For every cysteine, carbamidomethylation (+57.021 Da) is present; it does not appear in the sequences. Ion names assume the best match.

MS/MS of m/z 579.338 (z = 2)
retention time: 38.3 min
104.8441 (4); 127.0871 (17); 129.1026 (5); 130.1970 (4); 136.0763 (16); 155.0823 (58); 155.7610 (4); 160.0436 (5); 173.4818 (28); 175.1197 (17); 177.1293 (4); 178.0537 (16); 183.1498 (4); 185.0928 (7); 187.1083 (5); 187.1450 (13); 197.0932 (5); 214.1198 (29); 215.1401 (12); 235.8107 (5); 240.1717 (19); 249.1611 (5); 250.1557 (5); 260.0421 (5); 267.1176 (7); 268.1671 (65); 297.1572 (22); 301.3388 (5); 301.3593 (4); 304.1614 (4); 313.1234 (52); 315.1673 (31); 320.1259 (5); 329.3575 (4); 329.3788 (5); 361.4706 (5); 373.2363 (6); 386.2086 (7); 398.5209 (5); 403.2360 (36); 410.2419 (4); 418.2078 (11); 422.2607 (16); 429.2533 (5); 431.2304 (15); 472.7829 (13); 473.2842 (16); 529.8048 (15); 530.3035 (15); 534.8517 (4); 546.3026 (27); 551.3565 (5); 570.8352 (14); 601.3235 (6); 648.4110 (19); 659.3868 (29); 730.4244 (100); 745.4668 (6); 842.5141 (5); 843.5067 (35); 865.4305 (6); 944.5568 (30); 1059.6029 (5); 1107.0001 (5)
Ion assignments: [(175.1197, "y1"), (304.1614, "y2"), (418.2078, "y3"), (546.3026, "y4"), (659.3868, "y5"), (730.4244, "y6"), (843.5067, "y7"), (422.2607, "y7^2+"), (944.5568, "y8"), (472.7829, "y8^2+"), (529.8048, "y9^2+"), (214.1198, "b2"), (315.1673, "b3"), (197.0932, "b2-NH3"), (297.1572, "b3-H2O"), (410.2419, "b4-H2O"), (187.1450, "internal-TI-CO"), (215.1401, "internal-TI"), (530.3035, "y9^2+ isotope")]
Hits: {"VNTIAIKNER": "99%"}
PTMs: none; Calculated mass: 1156.6564 Da; Organism: Nitratidesulfovibrio vulgaris; Observed mass: 1156.661 Da

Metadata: Sample: Nitratidesulfovibrio vulgaris str. Hildenborough. Conditions of this sample: strain: Hildenborough DSM 644; material: whole cell pellet; treatment: no sulfamethoxazole; dose: 0 µM; medium: hydrogen, acetate, sulfate; time: day 31, late stationary phase; extract: tryptic digest of crude extract. For digestion, trypsin was used. Fragmentation was carried out by HCD, with Orbitrap Fusion as the instrument.